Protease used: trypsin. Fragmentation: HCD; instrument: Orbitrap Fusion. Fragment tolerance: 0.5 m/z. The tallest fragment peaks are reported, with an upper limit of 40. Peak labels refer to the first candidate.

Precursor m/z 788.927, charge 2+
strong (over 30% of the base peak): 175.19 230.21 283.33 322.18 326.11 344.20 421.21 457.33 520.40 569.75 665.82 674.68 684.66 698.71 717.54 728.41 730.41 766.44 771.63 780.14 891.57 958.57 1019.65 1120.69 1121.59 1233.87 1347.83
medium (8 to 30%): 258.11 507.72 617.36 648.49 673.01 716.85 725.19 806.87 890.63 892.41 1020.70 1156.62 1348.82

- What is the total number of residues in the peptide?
  13 residues in total.

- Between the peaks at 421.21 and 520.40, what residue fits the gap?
  The residue matching the gap of 99.19 is valine (V), residue mass 99.07.

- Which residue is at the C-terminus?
  R, arginine.

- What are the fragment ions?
  y(1) 175.19, b(2) 230.21, y(2) 322.18, b(3) 344.20, y(3) 421.21, b(4) 457.33, y(4) 520.40, y(10)^2 617.36, y(5) 648.49, y(11)^2 674.68, y(12)^2 725.19, p-18^2 780.14, y(7) 890.63, y(8) 1019.65, y(8)+i 1020.70, y(9) 1120.69, y(9)+i 1121.59, b(10) 1156.62, y(10) 1233.87, y(11) 1347.83, y(11)+i 1348.82

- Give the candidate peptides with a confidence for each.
  (cam)-ATNLTEQNKVVFR
Estimated confidence: 0.90
Competing matches: -

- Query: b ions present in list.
  b2, b3, b4 and b10.